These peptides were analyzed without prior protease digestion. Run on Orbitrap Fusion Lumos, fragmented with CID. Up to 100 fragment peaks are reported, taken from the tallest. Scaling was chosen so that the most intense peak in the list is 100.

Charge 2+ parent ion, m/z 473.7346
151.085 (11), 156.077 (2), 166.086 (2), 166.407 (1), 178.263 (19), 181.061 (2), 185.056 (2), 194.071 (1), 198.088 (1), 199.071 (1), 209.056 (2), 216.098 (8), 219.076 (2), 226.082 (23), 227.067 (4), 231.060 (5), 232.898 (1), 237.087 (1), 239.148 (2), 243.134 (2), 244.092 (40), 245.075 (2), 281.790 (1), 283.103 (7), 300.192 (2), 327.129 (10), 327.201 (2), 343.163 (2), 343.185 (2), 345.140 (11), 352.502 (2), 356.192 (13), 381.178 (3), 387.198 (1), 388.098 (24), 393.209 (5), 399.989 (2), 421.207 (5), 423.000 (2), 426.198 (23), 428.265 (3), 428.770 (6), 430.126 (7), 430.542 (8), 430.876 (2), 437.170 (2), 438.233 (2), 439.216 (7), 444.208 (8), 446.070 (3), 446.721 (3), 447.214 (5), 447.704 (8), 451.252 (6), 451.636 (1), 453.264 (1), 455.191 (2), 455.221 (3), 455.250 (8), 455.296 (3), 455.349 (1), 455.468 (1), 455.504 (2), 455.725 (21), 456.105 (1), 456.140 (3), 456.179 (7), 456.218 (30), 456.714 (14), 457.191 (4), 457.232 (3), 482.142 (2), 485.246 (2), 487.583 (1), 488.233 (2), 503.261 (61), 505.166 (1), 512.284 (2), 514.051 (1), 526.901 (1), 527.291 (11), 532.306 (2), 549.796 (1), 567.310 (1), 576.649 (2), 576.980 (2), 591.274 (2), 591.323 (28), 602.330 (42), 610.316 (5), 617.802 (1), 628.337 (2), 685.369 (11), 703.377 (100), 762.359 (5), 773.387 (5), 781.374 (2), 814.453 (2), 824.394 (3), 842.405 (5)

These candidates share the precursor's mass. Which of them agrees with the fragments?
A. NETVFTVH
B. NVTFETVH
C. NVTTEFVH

A.

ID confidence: 0.99
Labelled peaks:
mz,ion
156.077,y1
216.098,a2
226.082,b2-H2O
227.067,b2-NH3
244.092,b2
327.129,b3-H2O
343.185,y6-H2O^2
345.140,b3
356.192,y3
426.198,b4-H2O
444.208,b4
485.246,y4-H2O
503.261,y4
591.274,b5
602.330,y5
685.369,y6-H2O
703.377,y6
773.387,b7-H2O